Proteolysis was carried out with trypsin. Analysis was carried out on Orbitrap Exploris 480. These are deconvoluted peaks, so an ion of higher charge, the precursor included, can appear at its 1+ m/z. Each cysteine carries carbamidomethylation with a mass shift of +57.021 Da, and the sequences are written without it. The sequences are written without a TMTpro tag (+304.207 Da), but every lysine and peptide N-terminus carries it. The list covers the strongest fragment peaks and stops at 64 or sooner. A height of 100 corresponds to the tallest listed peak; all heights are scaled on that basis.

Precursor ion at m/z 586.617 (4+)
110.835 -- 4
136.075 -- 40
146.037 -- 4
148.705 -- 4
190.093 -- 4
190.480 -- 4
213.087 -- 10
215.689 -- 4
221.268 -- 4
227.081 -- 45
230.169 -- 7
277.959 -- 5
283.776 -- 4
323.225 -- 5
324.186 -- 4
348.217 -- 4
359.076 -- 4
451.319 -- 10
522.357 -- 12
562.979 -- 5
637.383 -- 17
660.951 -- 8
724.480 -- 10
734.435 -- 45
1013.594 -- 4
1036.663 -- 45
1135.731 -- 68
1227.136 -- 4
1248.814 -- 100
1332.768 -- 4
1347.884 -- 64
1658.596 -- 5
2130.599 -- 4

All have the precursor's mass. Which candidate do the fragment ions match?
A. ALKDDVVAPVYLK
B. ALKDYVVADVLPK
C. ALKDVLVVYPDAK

Best fit: C
Series b and y, matched ions: 2 for A, 2 for B and 8 for C.

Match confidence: 99%
Ions assigned: 1248.81: b6, 1135.73: b5, 1347.88: b7, 1036.66: b4, 734.44: y4, 136.08: immonium Y, 637.38: y3, 522.36: y2, 451.32: y1, 213.09: int. PD